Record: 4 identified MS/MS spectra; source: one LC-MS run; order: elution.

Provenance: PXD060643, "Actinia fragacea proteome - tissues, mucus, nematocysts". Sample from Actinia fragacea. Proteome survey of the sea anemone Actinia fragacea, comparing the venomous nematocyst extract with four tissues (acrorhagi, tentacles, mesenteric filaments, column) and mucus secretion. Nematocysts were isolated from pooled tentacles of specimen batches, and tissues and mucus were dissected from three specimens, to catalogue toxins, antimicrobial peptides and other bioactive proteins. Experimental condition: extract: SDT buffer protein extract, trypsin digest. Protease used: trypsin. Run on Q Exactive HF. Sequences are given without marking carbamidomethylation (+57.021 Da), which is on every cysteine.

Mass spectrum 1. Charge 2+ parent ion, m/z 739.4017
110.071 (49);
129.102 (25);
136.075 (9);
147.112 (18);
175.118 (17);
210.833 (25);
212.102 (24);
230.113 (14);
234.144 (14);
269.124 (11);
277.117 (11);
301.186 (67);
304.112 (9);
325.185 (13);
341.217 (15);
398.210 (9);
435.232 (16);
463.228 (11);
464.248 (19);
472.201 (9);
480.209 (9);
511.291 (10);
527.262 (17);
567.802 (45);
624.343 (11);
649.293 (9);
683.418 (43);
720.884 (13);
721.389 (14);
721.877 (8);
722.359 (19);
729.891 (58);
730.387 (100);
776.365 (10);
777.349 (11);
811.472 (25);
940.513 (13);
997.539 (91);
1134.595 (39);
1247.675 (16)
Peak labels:
175.118  y1 +R
683.418  y6
811.472  y7 +Q
940.513  y8 +E
997.539  y9 +G
1134.595  y10 +H
567.802  y10^2
1247.675  y11 +L
624.343  y11^2
230.113  b2 +QT
212.102  b2-H2O
325.185  b3-H2O
463.228  b4-NH3
649.293  b6-NH3
776.365  b7-H2O
777.349  b7-NH3
729.891  precursor-H2O^2
730.387  precursor-NH3^2
341.217  internal LQV
110.071  imm H
Peptide matches:
1) QTLHGEQPLQVAR selected as M+1 (almost certain, 99%)
Molecular formula: C63H105N21O20
Bond coverage: 7 of 12
From protein: 26S proteasome regulatory subunit 7 (LOC116293885, A0A6P8HXC7)
Position in protein: 86-98

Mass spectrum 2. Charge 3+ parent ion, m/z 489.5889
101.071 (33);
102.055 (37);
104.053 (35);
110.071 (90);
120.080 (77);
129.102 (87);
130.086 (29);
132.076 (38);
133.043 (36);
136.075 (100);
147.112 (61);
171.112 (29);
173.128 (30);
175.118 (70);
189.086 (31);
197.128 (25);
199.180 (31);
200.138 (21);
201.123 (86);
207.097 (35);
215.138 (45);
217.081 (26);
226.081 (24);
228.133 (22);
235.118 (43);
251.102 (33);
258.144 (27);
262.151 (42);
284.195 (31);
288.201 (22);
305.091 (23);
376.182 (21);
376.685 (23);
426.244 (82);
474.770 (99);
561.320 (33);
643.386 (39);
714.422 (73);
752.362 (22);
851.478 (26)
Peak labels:
175.118  y1 +R
288.201  y2 +L
643.386  y5 +QQV
714.422  y6 +A
851.478  y7 +H
426.244  y7^2
474.770  y8^2 +P
226.081  b2-NH3
101.071  imm Q
102.055  imm E
110.071  imm H
120.080  imm F
Peptide matches:
1) NQEFPHAQQVLR (almost certain, 99%)
Molecular formula: C64H99N21O19
Precursor error: +1.5 ppm
Bond coverage: 6 of 11
From protein: Coiled-coil domain-containing protein 40-like (LOC116291159, A0A6P8HND8)
Position in protein: 975-986

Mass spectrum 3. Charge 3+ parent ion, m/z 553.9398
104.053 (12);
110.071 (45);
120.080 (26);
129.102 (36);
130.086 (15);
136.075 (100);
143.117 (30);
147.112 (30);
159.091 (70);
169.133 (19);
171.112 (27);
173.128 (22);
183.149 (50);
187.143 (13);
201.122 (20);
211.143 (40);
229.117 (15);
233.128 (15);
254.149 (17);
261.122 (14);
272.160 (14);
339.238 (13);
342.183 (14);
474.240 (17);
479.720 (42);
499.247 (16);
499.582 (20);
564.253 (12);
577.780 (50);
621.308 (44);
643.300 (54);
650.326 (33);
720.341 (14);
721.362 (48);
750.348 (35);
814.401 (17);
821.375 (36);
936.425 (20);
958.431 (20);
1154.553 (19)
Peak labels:
147.112  y1 +K
821.375  y8
958.431  y9 +H
479.720  y9^2
1154.553  y11 +PV
577.780  y11^2
643.300  y12^2 +M
499.247  y14^3 +PI
261.122  b2 +YP
129.102  y1-H2O
130.086  y1-NH3
233.128  a2
183.149  internal PI-CO
211.143  internal PI
342.183  internal PIM
104.053  imm M
110.071  imm H
136.075  imm Y
159.091  imm W
499.582  y14^3 iso1
Peptide matches:
1) YPIMPVHGEGSASWK selected as M+1 (highly likely, 90%)
Molecular formula: C76H111N19O21S
Bond coverage: 7 of 14
From protein: Uncharacterized protein LOC116306318 (LOC116306318, A0A6P8IYG6)
Position in protein: 563-577

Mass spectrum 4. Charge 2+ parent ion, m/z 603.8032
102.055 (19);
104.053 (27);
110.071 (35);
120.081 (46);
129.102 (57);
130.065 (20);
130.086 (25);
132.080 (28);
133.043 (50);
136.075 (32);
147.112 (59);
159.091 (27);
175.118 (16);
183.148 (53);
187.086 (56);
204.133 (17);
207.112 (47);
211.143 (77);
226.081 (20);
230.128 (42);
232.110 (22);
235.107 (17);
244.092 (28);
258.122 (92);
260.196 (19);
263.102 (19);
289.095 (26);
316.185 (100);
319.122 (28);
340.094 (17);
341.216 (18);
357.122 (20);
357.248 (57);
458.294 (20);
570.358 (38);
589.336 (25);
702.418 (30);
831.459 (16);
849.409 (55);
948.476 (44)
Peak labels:
147.112  y1 +K
260.196  y2 +I
357.248  y3 +P
458.294  y4 +T
589.336  y5 +M
702.418  y6 +I
831.459  y7 +E
244.092  b2 +EN
129.102  y1-H2O
130.086  y1-NH3
226.081  b2-H2O
357.122  b3-H2O
102.055  a1
104.053  imm M
Peptide matches:
1) ENMEIMTPIK selected as M+1 (almost certain, 99%)
Molecular formula: C51H88N12O17S2
Bond coverage: 8 of 9
From protein: Actin-like protein 6A (LOC116286846, A0A6P8H1L2)
Position in protein: 84-93